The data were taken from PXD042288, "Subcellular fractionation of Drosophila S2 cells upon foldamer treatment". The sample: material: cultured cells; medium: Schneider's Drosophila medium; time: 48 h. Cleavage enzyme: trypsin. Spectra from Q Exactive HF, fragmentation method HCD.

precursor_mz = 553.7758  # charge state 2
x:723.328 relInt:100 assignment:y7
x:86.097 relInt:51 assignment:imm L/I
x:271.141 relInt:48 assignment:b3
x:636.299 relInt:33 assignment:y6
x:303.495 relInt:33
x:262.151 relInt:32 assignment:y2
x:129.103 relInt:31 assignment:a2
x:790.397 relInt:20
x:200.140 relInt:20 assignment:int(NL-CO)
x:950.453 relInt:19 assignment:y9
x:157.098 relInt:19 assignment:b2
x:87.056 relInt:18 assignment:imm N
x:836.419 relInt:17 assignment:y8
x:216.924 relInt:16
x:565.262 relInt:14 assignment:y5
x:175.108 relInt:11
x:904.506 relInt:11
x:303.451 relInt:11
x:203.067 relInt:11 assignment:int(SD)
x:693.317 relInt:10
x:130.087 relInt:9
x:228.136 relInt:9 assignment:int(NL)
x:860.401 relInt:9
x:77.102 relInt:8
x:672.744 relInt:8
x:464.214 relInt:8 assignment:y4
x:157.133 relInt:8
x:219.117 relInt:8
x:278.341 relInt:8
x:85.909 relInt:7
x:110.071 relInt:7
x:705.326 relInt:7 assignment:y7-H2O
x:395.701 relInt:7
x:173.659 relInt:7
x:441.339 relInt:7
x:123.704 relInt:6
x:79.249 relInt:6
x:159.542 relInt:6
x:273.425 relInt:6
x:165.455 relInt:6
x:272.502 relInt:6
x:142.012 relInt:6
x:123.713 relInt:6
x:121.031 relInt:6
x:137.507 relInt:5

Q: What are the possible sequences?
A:
1. GVNLSATSDSR, 99%

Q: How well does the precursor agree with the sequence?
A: Theoretical m/z 553.7755; mass error +0.6 ppm.

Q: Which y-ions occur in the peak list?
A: y2, y4, y5, y6, y7, y8 and y9.

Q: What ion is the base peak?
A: m/z 723.328 corresponds to y7, i.e. the last 7 residues (SATSDSR), charge 1+.

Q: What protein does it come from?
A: ATP-binding cassette sub-family F member 3 (Dmel\CG9330, Q9VW13), residues 511 to 521 (not unique: other genes encoding it, 1).